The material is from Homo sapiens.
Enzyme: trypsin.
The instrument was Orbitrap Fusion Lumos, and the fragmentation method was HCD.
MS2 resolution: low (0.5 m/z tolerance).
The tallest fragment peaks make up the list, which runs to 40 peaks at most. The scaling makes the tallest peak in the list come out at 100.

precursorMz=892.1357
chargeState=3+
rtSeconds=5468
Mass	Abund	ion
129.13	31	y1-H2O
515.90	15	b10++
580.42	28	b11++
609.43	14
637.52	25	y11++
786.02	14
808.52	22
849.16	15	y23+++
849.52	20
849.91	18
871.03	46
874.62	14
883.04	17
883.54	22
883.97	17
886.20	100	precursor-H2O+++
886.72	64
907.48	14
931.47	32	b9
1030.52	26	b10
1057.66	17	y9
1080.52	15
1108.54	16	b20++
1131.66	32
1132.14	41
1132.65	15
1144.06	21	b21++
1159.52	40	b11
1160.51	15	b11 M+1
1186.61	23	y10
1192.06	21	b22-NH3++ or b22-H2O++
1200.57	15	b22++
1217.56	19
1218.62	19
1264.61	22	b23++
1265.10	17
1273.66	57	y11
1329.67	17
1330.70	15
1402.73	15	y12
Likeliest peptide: EGRPSGEAFVELESEEEVKLALKK, probability 0.90
Mods: none
Calculated monoisotopic mass: 2673.3861 Da
Precursor error: -0.3 ppm
Matched intensity: 53%
Bonds covered: 12 of 23
Stretches of unproven order: G2-F9, E16-L20